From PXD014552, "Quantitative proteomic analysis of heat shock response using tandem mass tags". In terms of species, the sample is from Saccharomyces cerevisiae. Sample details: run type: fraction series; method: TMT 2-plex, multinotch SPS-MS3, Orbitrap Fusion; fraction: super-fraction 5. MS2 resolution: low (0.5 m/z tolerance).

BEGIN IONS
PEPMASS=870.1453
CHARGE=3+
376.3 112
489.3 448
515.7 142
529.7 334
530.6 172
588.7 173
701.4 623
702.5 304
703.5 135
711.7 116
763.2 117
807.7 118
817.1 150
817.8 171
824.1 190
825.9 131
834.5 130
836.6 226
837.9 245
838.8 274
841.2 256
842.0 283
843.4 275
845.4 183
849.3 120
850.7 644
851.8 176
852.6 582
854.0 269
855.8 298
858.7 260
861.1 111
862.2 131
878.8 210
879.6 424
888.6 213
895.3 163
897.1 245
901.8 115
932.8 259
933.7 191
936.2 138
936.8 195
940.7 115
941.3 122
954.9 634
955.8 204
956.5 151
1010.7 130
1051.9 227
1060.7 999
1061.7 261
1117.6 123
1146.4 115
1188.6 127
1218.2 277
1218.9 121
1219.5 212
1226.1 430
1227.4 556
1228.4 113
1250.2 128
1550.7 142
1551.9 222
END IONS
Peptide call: not identified
Measured neutral mass: 2607.414 Da